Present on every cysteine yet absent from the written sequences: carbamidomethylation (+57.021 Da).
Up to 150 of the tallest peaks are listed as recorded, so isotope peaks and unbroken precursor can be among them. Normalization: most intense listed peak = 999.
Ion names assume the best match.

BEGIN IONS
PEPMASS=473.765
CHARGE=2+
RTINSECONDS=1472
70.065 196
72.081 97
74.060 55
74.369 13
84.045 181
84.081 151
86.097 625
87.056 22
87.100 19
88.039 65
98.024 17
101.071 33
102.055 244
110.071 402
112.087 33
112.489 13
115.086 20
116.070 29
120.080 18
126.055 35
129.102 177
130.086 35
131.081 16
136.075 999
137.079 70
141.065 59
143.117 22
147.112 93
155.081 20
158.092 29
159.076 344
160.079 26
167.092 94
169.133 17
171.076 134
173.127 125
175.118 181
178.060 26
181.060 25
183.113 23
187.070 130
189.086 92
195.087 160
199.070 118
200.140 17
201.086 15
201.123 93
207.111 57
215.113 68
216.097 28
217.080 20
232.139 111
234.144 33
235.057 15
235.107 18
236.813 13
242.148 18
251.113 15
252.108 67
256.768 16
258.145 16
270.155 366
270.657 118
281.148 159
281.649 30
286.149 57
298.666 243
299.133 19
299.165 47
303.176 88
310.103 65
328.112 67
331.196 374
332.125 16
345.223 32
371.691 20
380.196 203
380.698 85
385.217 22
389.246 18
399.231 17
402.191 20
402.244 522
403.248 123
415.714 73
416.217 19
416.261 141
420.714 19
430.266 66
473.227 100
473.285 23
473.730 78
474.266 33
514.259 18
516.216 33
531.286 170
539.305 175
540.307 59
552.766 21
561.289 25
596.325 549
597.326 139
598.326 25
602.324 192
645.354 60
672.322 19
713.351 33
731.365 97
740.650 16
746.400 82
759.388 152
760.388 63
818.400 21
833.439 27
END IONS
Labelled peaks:
147.11  y1 +K
234.14  y2 +S
331.20  y3 +P
430.27  y4 +V
645.35  y6 +SQ
746.40  y7 +T
833.44  y8 +S
201.12  b2 +LS
129.10  y1-H2O
130.09  y1-NH3
183.11  b2-H2O
173.13  a2
70.07  imm(P)
72.08  imm(V)
74.06  imm(T)
84.05  imm(Q-NH3)
84.08  imm(K-NH3)
86.10  imm(L/I)
101.07  imm(Q)
87.10  imm(L/I) 13C
Proposed peptides: {"LSTSQVPSK": 0.99}
Modified residues: none | Calculated monoisotopic mass: 945.5131 Da | Share of listed intensity explained: 23% | Bonds covered: 7 of 8 | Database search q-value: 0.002 | Protein: Carnitine O-acetyltransferase (MEDL_67264, A0A8S3VE65) | Residues: 498-506 | Taxon: Mytilus edulis | Precursor neutral mass: 945.515 Da | Order not shown by the fragments: S4-Q5
Looks chimeric with: ESEADLQR (2+), giving y1 175.12, b2 217.08, y2 303.18, y3 416.26, y4 531.29, y5 602.32, y6 731.37, y7 818.40

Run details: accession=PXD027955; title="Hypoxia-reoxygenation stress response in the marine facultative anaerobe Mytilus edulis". The analysed material came from Mytilus edulis. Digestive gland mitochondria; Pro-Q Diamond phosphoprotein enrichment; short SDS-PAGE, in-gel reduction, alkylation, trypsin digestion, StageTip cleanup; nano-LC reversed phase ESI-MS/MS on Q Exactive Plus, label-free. Conditions of this sample: material: digestive gland mitochondria; extract: phosphoprotein enrichment; treatment: normoxic control. The digesting enzyme was trypsin.